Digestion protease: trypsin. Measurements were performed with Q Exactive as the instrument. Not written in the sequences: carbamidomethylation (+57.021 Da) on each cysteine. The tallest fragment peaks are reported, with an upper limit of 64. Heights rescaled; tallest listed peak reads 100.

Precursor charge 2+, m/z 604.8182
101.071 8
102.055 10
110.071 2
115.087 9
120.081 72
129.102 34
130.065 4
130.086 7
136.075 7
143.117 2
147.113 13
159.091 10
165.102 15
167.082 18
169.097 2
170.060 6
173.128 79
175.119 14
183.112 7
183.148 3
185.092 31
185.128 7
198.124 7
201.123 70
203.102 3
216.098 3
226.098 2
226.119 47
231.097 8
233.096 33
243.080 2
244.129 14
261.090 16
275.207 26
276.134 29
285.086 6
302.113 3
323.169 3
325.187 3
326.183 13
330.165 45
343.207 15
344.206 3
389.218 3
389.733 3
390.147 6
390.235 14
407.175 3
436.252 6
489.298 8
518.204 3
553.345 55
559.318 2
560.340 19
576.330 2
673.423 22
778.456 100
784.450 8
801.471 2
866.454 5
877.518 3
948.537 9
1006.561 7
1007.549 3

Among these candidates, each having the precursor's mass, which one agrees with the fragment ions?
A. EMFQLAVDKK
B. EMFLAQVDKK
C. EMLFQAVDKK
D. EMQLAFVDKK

EMFQLAVDKK, listed as A. How many b and y ions match? 9 for A, 7 for B, 7 for C and 6 for D.

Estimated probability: 99%
Identified fragments:
- 101.071: immonium Q
- 102.055: a1
- 120.081: immonium F
- 129.102: y1-H2O
- 130.086: y1-NH3
- 147.113: y1
- 233.096: a2
- 243.080: b2-H2O
- 261.090: b2
- 275.207: y2
- 389.218: internal-FQL
- 390.147: b3-H2O
- 390.235: y3
- 407.175: internal-MFQ
- 489.298: y4
- 518.204: b4-H2O
- 560.340: y5
- 673.423: y6
- 784.450: y7-NH3
- 801.471: y7
- 948.537: y8